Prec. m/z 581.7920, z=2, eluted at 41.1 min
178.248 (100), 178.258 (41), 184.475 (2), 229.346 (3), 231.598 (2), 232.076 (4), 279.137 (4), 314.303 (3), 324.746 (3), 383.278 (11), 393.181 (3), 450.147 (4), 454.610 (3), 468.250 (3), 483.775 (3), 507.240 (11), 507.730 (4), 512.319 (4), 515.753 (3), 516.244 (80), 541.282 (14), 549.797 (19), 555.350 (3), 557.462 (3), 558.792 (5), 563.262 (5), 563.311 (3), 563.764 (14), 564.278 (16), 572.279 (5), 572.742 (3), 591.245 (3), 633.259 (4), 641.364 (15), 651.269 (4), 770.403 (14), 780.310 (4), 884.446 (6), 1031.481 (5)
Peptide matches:
  RLIEEENM(+15.99)L (confidence 0.99)
Modifications: oxidation on M8
Molecular formula: C48H83N13O18S
Explained intensity: 43%
Backbone bonds with an ion: 6 of 8
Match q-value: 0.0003
Species: Homo sapiens
Measured neutral mass: 1161.569 Da
Residues whose order the peaks leave open: R1-I3
Annotation:
279.137 y2
383.278 b3
393.181 y3
507.240 b8-H2O^2
507.730 b8-NH3^2
512.319 b4
516.244 b8^2
549.797 precursor-CH4SO^2
633.259 y5-H2O
641.364 b5
651.269 y5
770.403 b6
780.310 y6
884.446 b7
1031.481 b8

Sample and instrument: Sample organism: Homo sapiens. Recorded for this sample: strain: JY cell line. No protease was added before measurement. The method of fragmentation was CID.